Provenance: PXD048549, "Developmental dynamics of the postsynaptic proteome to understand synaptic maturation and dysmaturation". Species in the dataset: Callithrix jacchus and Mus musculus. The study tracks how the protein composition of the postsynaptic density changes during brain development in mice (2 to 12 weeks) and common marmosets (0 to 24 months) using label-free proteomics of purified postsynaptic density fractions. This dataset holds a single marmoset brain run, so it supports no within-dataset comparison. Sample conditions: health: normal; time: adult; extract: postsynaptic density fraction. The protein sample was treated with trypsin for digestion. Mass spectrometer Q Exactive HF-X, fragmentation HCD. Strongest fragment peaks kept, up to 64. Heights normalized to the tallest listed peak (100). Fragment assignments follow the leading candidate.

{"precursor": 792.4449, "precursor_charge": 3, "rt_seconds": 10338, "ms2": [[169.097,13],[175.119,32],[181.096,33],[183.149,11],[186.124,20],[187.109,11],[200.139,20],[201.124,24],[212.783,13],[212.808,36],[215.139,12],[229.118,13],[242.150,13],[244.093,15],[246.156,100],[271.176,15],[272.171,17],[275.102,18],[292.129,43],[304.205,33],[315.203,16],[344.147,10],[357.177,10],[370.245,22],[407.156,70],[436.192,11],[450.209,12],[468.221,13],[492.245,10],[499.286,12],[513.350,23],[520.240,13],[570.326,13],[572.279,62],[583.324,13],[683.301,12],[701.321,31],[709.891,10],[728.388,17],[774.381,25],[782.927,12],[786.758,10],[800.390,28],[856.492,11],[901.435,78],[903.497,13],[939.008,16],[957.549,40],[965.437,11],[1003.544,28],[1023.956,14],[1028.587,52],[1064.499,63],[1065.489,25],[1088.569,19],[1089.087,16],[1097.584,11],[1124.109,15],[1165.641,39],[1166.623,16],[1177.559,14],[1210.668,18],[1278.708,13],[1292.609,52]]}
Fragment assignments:
b2: 200.139
internal-AAV: 242.150
b3: 271.176
b4: 370.245
b5: 499.286
y4: 513.350
b6: 570.326
y10^2: 583.324
b14^2: 709.891
y14^2: 782.927
prec-NH3^3: 786.758
y7: 856.492
y16^2: 903.497
y17^2: 939.008
y8: 957.549
y18^2: 1003.544
y9: 1028.587
b11: 1097.584
y21^2: 1124.109
y10: 1165.641
b12: 1210.668
y11: 1278.708
Call: KAAVEALQSQALHATSQQPLRK
Probability correct: 99%
Mods: none
Calculated mass: 2374.3081 Da
Precursor error: +2.0 ppm
Backbone bonds with an ion: 13 of 21
Observed mass: 2374.313 Da
Stretches of unproven order: L7-Q8, S9-A11, S16-Q18, P19-K22